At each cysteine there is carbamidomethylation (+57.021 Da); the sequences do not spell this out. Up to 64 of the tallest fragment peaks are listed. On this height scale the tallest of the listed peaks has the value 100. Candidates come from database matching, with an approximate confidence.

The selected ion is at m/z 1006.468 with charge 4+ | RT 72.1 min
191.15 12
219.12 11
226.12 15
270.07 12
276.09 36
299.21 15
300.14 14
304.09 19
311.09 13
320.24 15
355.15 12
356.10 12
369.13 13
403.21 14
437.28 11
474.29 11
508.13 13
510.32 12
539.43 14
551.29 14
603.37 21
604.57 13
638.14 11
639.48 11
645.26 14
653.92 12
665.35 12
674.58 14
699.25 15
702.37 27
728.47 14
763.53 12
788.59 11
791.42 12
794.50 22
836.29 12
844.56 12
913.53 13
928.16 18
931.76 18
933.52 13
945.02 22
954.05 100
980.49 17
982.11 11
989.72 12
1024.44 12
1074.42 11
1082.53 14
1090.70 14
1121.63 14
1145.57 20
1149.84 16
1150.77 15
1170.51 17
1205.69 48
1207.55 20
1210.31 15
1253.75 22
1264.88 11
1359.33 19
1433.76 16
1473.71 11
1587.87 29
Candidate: LGEVSVESENYVQAVEEFQSCLNLQEQYLEAHDR[Label:13C(6)15N(4)] (90%)
Modifications: a heavy SILAC label on R34 | Molecular formula: C166[13C]6H262N42[15N]4O63S | Calculated monoisotopic mass: 4021.8515 Da | Matched intensity: 15% | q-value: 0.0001 | Source protein: Nuclear autoantigenic sperm protein (NASP, P49321) | Location: 548-581 | Organism: Homo sapiens | Observed mass: 4021.843 Da
Assigned peaks:
- 219.12: y3^2+
- 437.28: y3
- 508.13: y4
- 763.53: y12^2+
- 913.53: y7
- 1024.44: y8-NH3
- 1145.57: y18^2+
- 1170.51: y9
- 1207.55: b11
- 1210.31: y19^2+
- 1359.33: y22^2+

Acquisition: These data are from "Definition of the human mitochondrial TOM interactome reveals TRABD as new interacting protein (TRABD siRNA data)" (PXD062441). The sample was prepared from Homo sapiens. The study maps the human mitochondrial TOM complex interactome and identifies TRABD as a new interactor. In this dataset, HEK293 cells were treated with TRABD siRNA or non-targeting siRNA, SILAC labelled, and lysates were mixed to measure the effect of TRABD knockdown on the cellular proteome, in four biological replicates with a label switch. The sample: strain: HEK293 Flp-In T-REx; material: whole cell lysate; medium: SILAC DMEM high glucose with 10% dialyzed FBS; time: 72 h after siRNA transfection; silac mix: TRABD siRNA versus non-targeting siRNA. Digestion protease: trypsin. How were the spectra acquired? On Orbitrap Ascend, using HCD. Expect fragment mass errors of up to 0.5 m/z.